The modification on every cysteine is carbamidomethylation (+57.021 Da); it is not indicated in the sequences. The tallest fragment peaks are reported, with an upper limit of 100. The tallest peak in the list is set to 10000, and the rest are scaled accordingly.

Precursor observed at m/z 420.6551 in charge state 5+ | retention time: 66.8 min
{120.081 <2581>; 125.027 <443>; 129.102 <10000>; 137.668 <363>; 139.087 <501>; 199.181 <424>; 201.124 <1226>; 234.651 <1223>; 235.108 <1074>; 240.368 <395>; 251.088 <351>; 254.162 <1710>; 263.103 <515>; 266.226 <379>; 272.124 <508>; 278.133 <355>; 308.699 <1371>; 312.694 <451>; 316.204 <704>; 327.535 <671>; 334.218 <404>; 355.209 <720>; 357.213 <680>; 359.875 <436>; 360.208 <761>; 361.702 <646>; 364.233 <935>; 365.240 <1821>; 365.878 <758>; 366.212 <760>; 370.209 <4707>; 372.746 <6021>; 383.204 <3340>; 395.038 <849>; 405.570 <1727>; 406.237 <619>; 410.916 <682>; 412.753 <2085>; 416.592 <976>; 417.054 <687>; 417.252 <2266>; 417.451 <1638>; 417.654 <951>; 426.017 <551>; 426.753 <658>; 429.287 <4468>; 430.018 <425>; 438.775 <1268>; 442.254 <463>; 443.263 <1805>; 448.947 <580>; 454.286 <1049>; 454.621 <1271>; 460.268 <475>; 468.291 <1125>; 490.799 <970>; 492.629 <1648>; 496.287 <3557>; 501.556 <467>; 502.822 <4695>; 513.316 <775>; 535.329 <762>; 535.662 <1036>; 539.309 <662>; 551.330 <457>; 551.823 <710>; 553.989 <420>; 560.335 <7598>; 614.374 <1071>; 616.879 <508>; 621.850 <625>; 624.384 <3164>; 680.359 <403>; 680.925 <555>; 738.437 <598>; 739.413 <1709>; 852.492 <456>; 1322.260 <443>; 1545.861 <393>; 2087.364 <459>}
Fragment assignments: 120.081 immonium F, 129.102 y1-H2O, 235.108 internal-DF-CO, 254.162 b2, 263.103 internal-DF, 312.694 b5^2+, 316.204 y5^2+, 327.535 b8^3+, 355.209 a3, 357.213 internal-IKD, 364.233 y6-NH3^2+, 365.878 b9^3+, 366.212 b9^3+ 13C, 370.209 b6^2+, 372.746 y6^2+, 383.204 b3, 416.592 y10^3+, 417.054 prec-H2O^5+, 417.252 prec-NH3^5+, 417.451 prec-NH3^5+ 13C, 417.654 prec-NH3^5+ 13C2, 426.753 b7^2+, 429.287 y7^2+, 454.286 y11^3+, 454.621 y11^3+ 13C, 468.291 a4, 490.799 b8^2+, 492.629 y12^3+, 496.287 b4, 502.822 y8^2+, 535.329 y13^3+, 535.662 y13^3+ 13C, 539.309 b9-H2O^2+, 551.330 y9-H2O^2+, 551.823 y9-NH3^2+, 560.335 y9^2+, 614.374 y5-NH3, 621.850 b10^2+, 624.384 b5, 680.925 y11^2+, 738.437 y12^2+, 739.413 b6, 852.492 b7
Candidates:
#1 PREIKDIKDFLLTARRK [firm]
Modifications: none
Molecular formula: C94H163N29O25
Mass error: +0.8 ppm
Backbone bonds with an ion: 11 of 16
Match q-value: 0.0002
Protein: Large ribosomal subunit protein eL38 (LOC113508086, A0A7E5X2F8)
Location: 2-18

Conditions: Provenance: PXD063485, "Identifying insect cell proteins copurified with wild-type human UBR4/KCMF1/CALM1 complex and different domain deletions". The sample was obtained from Trichoplusia ni. Conditions of this sample: strain: High Five cells; material: purified recombinant human UBR4/KCMF1/CALM1 complex with copurified insect proteins; extract: HisTrap affinity and size-exclusion purification. Proteins were subjected to digestion with Asp-N. Data were collected with HCD fragmentation on Orbitrap Exploris 480.